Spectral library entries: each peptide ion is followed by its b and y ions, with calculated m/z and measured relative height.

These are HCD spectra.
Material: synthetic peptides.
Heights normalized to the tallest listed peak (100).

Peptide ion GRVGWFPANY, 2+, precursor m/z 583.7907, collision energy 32
182.081 22 y1; 214.130 4 b2; 296.124 28 y2; 313.198 1 b3
352.187 6 b6++; 367.161 3 y3; 370.220 3 b4; 400.714 11 b7++
436.232 3 b8++; 464.214 25 y4; 493.254 1 b9++; 556.299 24 b5
611.282 4 y5; 703.367 100 b6; 800.420 2 b7; 871.457 35 b8
985.500 18 b9

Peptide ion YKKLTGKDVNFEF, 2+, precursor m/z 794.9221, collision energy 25
292.166 23 b2; 420.261 8 b3; 442.197 4 y3; 533.345 12 b4
574.327 8 b10++; 634.392 12 b5; 647.861 31 b11++; 649.343 15 y11++
712.383 100 b12++; 713.390 8 y12++; 819.509 4 b7; 955.452 8 y8
1033.604 8 b9; 1056.500 15 y9; 1147.647 8 b10; 1169.584 12 y10
1294.715 8 b11; 1297.679 15 y11

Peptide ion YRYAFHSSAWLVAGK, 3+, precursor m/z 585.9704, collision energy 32
147.113 63 y1; 204.134 67 y2; 244.166 14 y5++; 275.171 63 y3
320.172 4 b2; 374.240 29 y4; 419.703 45 b6++; 463.219 37 b7++
483.235 4 b3; 487.324 16 y5; 506.735 20 b8++; 542.254 65 b9++
554.272 20 b4; 635.294 63 b10++; 691.836 73 b11++; 701.341 100 b5
741.370 6 b12++; 744.440 18 y7; 776.888 4 b13++; 805.399 6 b14++
831.472 22 y8; 838.399 10 b6; 918.504 41 y9; 925.432 4 b7
1083.501 10 b9; 1269.580 4 b10

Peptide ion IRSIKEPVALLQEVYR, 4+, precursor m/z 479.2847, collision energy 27
175.119 9 y1; 219.129 2 y3++; 338.182 23 y2; 347.680 3 y5++
364.227 2 b6++; 404.222 2 y6++; 412.753 2 b7++; 437.251 31 y3
462.287 8 b8++; 470.309 6 b4; 497.806 44 b9++; 554.348 100 b10++
566.293 64 y4; 598.404 5 b5; 610.890 29 b11++; 674.919 8 b12++
694.352 38 y5; 727.446 8 b6; 739.440 6 b13++; 807.436 5 y6
923.567 1 b8

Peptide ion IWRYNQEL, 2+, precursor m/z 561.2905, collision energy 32
132.102 47 y1; 261.145 3 y2; 300.171 17 b2; 367.193 13 b5++
431.222 21 b6++; 456.272 37 b3; 495.743 7 b7++; 619.335 11 b4
733.378 70 b5; 822.410 61 y6; 861.437 100 b6; 990.479 68 b7
1008.490 67 y7

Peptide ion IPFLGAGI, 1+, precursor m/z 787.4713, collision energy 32
132.102 2 y1; 189.123 6 y2; 211.144 26 b2; 260.160 5 y3
317.182 9 y4; 358.213 100 b3; 430.266 22 y5; 471.297 22 b4
528.318 11 b5; 577.334 6 y6; 599.355 20 b6; 656.377 19 b7
674.387 43 y7

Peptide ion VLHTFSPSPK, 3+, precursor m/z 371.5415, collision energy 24
147.113 12 y1; 213.160 4 b2; 214.629 60 y4++; 244.166 62 y2
258.145 10 y5++; 299.671 3 b5++; 331.198 29 y3; 343.187 15 b6++
350.219 15 b3; 391.713 3 b7++; 428.250 100 y4; 435.229 2 b8++
450.732 37 y8++; 507.274 96 y9++; 515.282 37 y5; 598.335 18 b5
662.351 11 y6; 685.367 21 b6; 763.398 40 y7

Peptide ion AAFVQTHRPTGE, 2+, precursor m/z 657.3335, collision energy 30
290.150 89 b3; 389.218 29 b4; 403.182 48 y4; 512.762 46 y9++
559.283 41 y5; 586.296 75 y10++; 621.815 32 y11++; 696.342 51 y6
797.390 82 y7; 911.485 29 b8; 925.449 100 y8; 1024.517 37 y9

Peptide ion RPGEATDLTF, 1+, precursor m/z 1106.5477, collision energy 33
254.161 34 b2; 311.183 1 b3; 440.225 14 b4; 511.262 2 b5
612.310 6 b6; 727.337 100 b7; 840.421 4 b8; 941.469 12 b9
950.447 4 y9